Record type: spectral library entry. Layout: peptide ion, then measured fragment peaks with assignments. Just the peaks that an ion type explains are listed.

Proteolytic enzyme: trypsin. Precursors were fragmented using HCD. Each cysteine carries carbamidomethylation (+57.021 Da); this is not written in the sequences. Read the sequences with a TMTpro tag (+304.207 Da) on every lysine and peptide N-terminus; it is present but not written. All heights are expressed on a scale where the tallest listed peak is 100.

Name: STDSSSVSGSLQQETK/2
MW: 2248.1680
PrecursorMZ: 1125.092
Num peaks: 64
257.125 3 internal QQ
305.214 39 intact tag
364.252 7 a1
392.247 42 b1
451.320 87 y1
465.299 4 a2
475.284 3 b2-H2O
493.295 14 b2
534.358 4 y2-H2O
552.368 87 y2
608.321 100 b3
663.401 10 y3-H2O
667.360 4 a4
681.411 52 y3
695.354 27 b4
754.390 9 a5
764.375 9 b5-H2O
782.386 31 b5
791.459 8 y4-H2O
792.443 15 y4-NH3
809.469 46 y4
841.423 10 a6
851.407 23 b6-H2O
869.418 50 b6
919.518 8 y5-H2O
920.505 16 y5-NH3
937.529 29 y5
940.491 14 a7
950.475 26 b7-H2O
968.486 40 b7
1037.510 9 b8-H2O
1050.615 14 y6
1055.518 26 b8
1094.521 5 b9-H2O
1112.540 13 b9
1116.084 4 p-H2O++
1116.587 36 p-NH3++
1137.643 13 y7
1171.576 7 a10
1181.561 11 b10-H2O
1194.666 22 y8
1199.573 27 b10
1263.696 4 y9-H2O
1281.700 38 y9
1282.701 40 y9 isotope
1284.668 3 a11
1285.673 4 a11 isotope
1294.646 12 b11-H2O
1312.658 13 b11
1313.660 15 b11 isotope
1380.770 8 y10
1381.770 8 y10 isotope
1412.719 3 a12
1413.718 4 a12 isotope
1440.715 16 b12
1441.719 21 b12 isotope
1467.802 7 y11
1468.806 9 y11 isotope
1554.835 4 y12
1568.776 8 b13
1569.779 12 b13 isotope
1641.867 12 y13
1642.869 20 y13 isotope
1697.817 7 b14
Posterior probability: 99%

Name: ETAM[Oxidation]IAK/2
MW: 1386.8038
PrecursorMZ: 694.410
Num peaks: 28
305.215 13 intact tag
406.262 6 a1
434.257 27 b1
451.320 28 y1
507.311 3 a2
517.296 1 b2-H2O
522.358 26 y2
535.305 13 b2
578.348 5 a3
588.331 2 b3-H2O
606.342 19 b3
618.414 1 y3-NH3
635.442 14 y3
662.410 100 p-CH4SO++
685.405 1 p-H2O++
689.379 19 b4-CH4SO
718.479 12 y4-CH4SO
753.378 11 b4
782.478 2 y4
789.515 6 y5-CH4SO
802.463 15 b5-CH4SO
838.468 3 a5
853.514 2 y5
866.462 6 b5
873.501 13 b6-CH4SO
890.565 10 y6-CH4SO
937.499 5 b6
954.562 3 y6
Posterior probability: 99%